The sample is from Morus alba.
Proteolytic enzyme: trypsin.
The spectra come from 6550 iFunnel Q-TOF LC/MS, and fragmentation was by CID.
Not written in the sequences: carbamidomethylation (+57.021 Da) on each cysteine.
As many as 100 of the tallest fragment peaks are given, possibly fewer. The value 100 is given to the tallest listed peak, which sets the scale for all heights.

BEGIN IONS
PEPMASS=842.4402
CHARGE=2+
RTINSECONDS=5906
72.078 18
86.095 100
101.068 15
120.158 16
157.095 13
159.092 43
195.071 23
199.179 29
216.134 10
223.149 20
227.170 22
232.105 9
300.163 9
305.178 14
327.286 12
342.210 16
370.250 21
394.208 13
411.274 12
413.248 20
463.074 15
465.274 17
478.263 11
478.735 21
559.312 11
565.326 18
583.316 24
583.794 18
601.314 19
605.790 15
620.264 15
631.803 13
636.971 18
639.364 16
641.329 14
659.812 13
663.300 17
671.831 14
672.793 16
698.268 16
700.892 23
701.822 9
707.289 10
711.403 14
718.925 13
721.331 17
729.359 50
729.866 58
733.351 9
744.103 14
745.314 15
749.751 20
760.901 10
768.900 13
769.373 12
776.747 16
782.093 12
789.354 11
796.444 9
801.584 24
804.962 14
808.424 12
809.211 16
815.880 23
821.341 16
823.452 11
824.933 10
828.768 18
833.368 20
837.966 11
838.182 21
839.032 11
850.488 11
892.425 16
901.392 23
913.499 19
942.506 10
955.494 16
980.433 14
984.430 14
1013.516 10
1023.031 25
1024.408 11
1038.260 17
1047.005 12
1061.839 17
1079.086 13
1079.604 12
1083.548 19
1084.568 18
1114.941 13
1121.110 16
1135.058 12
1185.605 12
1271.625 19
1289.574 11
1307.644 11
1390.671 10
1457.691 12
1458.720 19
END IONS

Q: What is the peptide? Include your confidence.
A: LIWSTQFENFLASK
How sure: very high

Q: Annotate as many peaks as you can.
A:
86.10	L/I immonium
159.09	W immonium
199.18	a2
216.13	y2-H2O
305.18	y3
413.25	b3
565.33	y5
583.32	b5-H2O
583.79	y10-H2O 2+
729.36	y12 2+
729.87	y12 2+ 13C
808.42	y7
955.49	y8
1083.55	y9
1271.63	y11
1457.69	y12

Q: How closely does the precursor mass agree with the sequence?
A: The calculated value is m/z 842.4407, and the resulting error is -0.6 ppm.